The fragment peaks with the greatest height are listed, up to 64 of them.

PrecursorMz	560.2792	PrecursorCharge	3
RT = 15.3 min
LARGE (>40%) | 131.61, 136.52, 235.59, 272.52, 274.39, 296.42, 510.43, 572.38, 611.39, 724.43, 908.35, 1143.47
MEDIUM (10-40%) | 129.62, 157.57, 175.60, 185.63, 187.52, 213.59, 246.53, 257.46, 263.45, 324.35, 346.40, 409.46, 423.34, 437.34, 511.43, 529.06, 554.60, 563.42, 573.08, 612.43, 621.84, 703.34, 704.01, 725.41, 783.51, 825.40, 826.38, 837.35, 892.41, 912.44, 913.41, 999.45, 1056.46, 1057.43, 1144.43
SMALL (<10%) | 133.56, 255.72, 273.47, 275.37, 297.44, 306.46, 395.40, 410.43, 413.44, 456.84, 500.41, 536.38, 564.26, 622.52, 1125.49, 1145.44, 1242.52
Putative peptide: IC[Carbamidomethyl]YVSGSSTLTTHPR
Match confidence: almost certain
Modifications: carbamidomethylation on C2; Theoretical neutral mass: 1677.8145 Da; Precursor error: +0.8 ppm; Bonds covered: 13 of 14; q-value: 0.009; Neutral mass: 1677.816 Da
Ions assigned:
- 611.39: y5
- 274.39: b2
- 1143.47: y11
- 272.52: y2
- 572.38: y11^2
- 724.43: y6
- 510.43: y4
- 1144.43: y11 13C
- 825.40: y7
- 409.46: y3
- 912.44: y8
- 1056.46: y10
- 612.43: y5 13C
- 621.84: y12^2
- 437.34: b3
- 529.06: y10^2
- 703.34: y13^2
- 783.51: y14^2
- 554.60: p-H2O^3
- 563.42: y11-H2O^2
- 999.45: y9
- 725.41: y6 13C
- 1057.43: y10 13C
- 826.38: y7 13C
- 913.41: y8 13C
- 511.43: y4 13C
- 456.84: y8^2
- 306.46: y5^2
- 413.44: y7^2
- 255.72: y4^2
- 500.41: y9^2
- 1125.49: y11-H2O
- 410.43: y3 13C
- 1242.52: y12
- 536.38: b4

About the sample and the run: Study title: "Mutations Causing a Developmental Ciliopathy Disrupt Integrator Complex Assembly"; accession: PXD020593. The study's record names Drosophila melanogaster and Homo sapiens. The digest was prepared with trypsin. The peptides were measured on Orbitrap Fusion. Fragment m/z values are accurate only to about 0.5.